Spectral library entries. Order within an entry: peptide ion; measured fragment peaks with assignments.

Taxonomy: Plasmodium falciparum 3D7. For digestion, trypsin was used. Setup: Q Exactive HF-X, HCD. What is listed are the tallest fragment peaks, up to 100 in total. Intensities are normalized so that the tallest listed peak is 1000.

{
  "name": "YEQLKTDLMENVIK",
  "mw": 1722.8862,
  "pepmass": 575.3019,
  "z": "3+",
  "moz": [129.103, 136.076, 143.118, 147.113, 171.113, 185.165, 219.113, 249.160, 260.197, 265.119, 270.181, 293.114, 326.173, 343.161, 346.126, 375.133, 386.732, 397.210, 421.174, 470.333, 473.309, 474.193, 488.263, 558.286, 562.320, 602.356, 628.404, 662.324, 671.884, 728.429, 733.394, 741.484, 772.454, 846.473, 857.349, 858.339, 869.586, 878.428, 942.461, 961.508, 963.510, 988.389, 991.499, 997.635, 1044.515, 1062.558, 1126.677, 1149.558, 1190.640, 1342.747],
  "relInt": [465, 1000, 565, 249, 251, 257, 105, 137, 164, 255, 134, 116, 27, 27, 31, 25, 39, 27, 42, 132, 45, 36, 150, 209, 45, 91, 119, 51, 202, 151, 129, 111, 132, 49, 167, 34, 65, 35, 16, 40, 22, 27, 19, 41, 21, 96, 27, 15, 34, 46],
  "ann": ["y1-H2O", "Imm-Y", "", "y1", "", "", "", "", "y2", "a2", "", "b2", "", "internal ENV", "", "internal MEN", "", "", "b3", "", "y4", "", "", "", "", "y5", "", "", "", "", "y6", "", "", "y7", "", "", "", "b7", "", "y8", "", "", "b8", "", "", "y9", "", "", "y10", ""]
}
Confidence: secure, 99%

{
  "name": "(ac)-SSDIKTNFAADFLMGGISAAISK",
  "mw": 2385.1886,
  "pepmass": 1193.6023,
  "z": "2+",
  "moz": [168.067, 169.098, 171.113, 183.114, 183.150, 199.109, 201.124, 204.088, 211.145, 221.129, 234.146, 240.138, 314.100, 332.109, 340.187, 347.231, 363.169, 369.216, 417.199, 418.267, 445.193, 447.232, 489.303, 491.264, 504.252, 552.290, 562.260, 576.335, 587.987, 612.299, 617.317, 656.326, 674.336, 690.347, 746.430, 780.453, 788.387, 803.474, 804.466, 861.434, 875.435, 876.424, 897.468, 934.500, 935.474, 971.492, 972.014, 976.449, 989.516, 1029.049, 1047.586, 1077.516, 1185.575, 1249.630, 1252.621, 1309.671, 1362.690, 1363.717, 1380.693, 1451.751, 1452.732, 1569.772, 1598.823, 1599.797, 1712.875, 1715.805, 1813.892, 1814.911, 1815.892, 1942.004, 1942.942],
  "relInt": [189, 250, 138, 200, 270, 147, 290, 392, 242, 296, 865, 202, 508, 1000, 226, 247, 220, 192, 490, 382, 749, 268, 310, 260, 166, 173, 189, 607, 130, 163, 414, 153, 426, 245, 220, 174, 222, 623, 255, 182, 234, 162, 164, 642, 245, 157, 197, 150, 175, 155, 275, 183, 288, 589, 205, 426, 174, 246, 530, 510, 537, 183, 263, 338, 396, 163, 359, 480, 279, 215, 229],
  "ann": ["", "", "internal GI", "internal IS-H2O", "", "", "internal IS", "", "", "", "y2", "", "b3-H2O", "b3", "", "y3", "", "", "a4", "y4", "b4", "", "y5", "internal KTNF", "", "", "", "y6", "", "", "", "b6-H2O", "b6", "", "y8", "", "b7", "y9", "", "", "", "", "", "y10", "", "y19++", "", "b19-NH3++", "", "", "y11", "b10", "", "", "", "y13", "y14-H2O", "y14-NH3", "y14", "y15", "", "", "y16", "", "y17", "", "y18", "", "", "y19", ""]
}
Confidence: secure, 99%